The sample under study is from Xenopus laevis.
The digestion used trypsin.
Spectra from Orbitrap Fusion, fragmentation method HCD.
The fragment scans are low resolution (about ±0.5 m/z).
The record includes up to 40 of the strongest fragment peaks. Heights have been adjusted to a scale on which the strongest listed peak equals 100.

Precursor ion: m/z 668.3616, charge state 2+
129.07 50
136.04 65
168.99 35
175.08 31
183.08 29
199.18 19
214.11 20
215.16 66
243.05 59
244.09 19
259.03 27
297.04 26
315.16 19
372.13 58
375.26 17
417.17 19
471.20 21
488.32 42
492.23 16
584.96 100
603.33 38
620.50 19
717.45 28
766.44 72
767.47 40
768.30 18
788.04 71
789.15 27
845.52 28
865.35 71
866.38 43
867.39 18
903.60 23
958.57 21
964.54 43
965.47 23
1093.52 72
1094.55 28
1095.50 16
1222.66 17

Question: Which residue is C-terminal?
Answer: R, arginine.

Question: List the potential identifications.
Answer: IEEVVYDLSIR
ID confidence: 99%

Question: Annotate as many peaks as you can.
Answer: Imm-Y 136.04 | y1 175.08 | a2 215.16 | b2 243.05 | b3 372.13 | y3 375.26 | b4 471.20 | y4 488.32 | y5 603.33 | y6 766.44 | y6 isotope 767.47 | y7 865.35 | y7 isotope 866.38 | y8 964.54 | y8 isotope 965.47 | y9 1093.52 | y9 isotope 1094.55 | y10 1222.66

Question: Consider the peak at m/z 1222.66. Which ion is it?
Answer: At m/z 1222.66 the ion is y10, which denotes the last 10 residues (EEVVYDLSIR), charge 1+.

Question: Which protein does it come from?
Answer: Translin (tsn.L, Q9IAM5), residues 205 to 215 (not unique: other genes encoding it, 1).

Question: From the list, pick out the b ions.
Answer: b2, b3 and b4.

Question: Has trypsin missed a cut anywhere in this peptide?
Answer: Zero.